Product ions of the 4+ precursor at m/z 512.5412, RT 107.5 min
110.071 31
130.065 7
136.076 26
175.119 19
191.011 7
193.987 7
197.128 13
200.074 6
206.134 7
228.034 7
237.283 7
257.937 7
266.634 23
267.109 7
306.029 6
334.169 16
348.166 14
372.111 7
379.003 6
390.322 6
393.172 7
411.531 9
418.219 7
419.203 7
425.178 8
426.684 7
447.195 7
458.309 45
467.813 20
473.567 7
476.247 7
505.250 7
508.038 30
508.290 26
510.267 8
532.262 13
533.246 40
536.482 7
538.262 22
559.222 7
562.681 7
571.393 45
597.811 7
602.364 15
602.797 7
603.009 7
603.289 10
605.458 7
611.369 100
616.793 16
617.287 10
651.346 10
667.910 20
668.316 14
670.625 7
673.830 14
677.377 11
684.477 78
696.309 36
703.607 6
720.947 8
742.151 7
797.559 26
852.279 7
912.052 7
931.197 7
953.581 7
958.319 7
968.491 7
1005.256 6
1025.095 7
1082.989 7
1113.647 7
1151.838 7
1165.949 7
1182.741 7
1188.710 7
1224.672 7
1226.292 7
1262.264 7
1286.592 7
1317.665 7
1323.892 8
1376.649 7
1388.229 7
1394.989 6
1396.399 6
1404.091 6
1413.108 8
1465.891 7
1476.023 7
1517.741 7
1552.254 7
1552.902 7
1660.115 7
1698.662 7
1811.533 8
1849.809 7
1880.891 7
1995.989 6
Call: QLGHNYIGTEHILLGLLR (strong)
Monoisotopic mass: 2046.1374 Da
Precursor error: -0.9 ppm
Matched intensity: 55%
Backbone bonds with an ion: 8 of 17
Protein match: Clp R domain-containing protein (CHLRE_43g760497v5, A0A2K3CMT5)
Stretches of unproven order: Q1-Y6, G8-E10, G15-L17
Peak labels: 110.071 -> imm H; 136.076 -> imm Y; 175.119 -> y1; 266.634 -> b5-H2O++; 267.109 -> EH internal; 348.166 -> b6-H2O++; 418.219 -> b4-H2O; 419.203 -> b4-NH3; 425.178 -> GTEH internal; 458.309 -> y4; 467.813 -> y8++; 508.038 -> precursor-H2O++++; 508.290 -> precursor-NH3++++; 532.262 -> b5-H2O; 533.246 -> b5-NH3; 571.393 -> y5; 602.364 -> y11-H2O++; 611.369 -> y11++; 616.793 -> b11-H2O++; 617.287 -> b11-NH3++; 667.910 -> y12++; 673.830 -> b12-NH3++; 684.477 -> y6; 696.309 -> b6-NH3; 797.559 -> y7

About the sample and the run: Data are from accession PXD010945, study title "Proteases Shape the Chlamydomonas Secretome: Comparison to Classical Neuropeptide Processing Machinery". The biological material was derived from Chlamydomonas reinhardtii. Recorded for this sample: material: soluble secretome of mating gametes; extract: SDS-PAGE gel slice, tryptic digest. Enzyme used for proteolysis: trypsin. Instrument | Orbitrap Fusion.